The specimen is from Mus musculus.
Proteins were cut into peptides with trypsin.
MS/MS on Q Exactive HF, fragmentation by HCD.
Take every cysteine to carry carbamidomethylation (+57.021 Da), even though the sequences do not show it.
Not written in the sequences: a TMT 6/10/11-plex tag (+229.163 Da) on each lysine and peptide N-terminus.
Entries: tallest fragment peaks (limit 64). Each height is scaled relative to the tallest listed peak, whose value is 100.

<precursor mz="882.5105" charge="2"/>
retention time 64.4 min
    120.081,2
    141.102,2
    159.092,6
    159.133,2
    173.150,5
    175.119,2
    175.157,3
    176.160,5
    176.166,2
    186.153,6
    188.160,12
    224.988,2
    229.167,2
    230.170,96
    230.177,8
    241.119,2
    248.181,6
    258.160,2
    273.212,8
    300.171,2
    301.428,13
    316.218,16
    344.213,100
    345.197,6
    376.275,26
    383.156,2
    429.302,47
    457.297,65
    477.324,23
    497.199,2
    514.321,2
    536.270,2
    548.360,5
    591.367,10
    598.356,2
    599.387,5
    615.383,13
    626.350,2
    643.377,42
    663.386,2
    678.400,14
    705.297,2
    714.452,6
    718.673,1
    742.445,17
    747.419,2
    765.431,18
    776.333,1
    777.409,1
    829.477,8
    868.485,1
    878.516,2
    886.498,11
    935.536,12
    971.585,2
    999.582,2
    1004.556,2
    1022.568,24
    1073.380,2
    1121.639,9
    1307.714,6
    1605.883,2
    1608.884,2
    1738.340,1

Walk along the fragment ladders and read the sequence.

The precursor ion (m/z 882.5105, charge 2+) has a neutral mass of 1763.006 Da.

Take water plus a proton (19.018) as the start and read the y series from the C-terminus:
y1 376.275: +357.257 = K(+229.16)
y2 477.324: +101.049 = T
y3 591.367: +114.043 = N
y4 678.400: +87.033 = S
y5 765.431: +87.031 = S
y6 878.516: +113.085 = L/I
y7 935.536: +57.020 = G
y8 1022.568: +87.032 = S
y9 1121.639: +99.071 = V
y10 1307.714: +186.075 = W
From the last y ion to the whole peptide (MH+): 456.30 = maybe A + R, or L/I + N, or Q + V, after taking off the terminal +229.16; order not shown

b series read N-terminus first; origin at a proton (1.007):
b1 344.213: +343.206 = N with the terminal +229.16
b2 457.297: +113.084 = L/I
b3 643.377: +186.080 = W
b4 742.445: +99.068 = V
b5 829.477: +87.032 = S
b6 886.498: +57.021 = G
b7 999.582: +113.084 = L/I

The matched sequence, NIWVSGLSSNTK, has a theoretical mass of 1762.998 Da. The masses do not tell L from I, so that choice is not read from the ladders.

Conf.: almost certain
Fragment ions:
- 344.213: b1
- 230.170: whole tag
- 457.297: b2
- 429.302: a2
- 643.377: b3
- 376.275: y1
- 1022.568: y8
- 477.324: y2
- 765.431: y5
- 742.445: b4
- 316.218: a1
- 678.400: y4
- 615.383: a3
- 935.536: y7
- 886.498: b6
- 591.367: y3
- 1121.639: y9
- 829.477: b5
- 1307.714: y10
- 159.092: imm W
- 714.452: a4
- 1004.556: y8-H2O
- 999.582: b7
- 300.171: int. IW
- 971.585: a7
- 878.516: y6
- 747.419: y5-H2O
- 626.350: b3-NH3
- 868.485: b6-H2O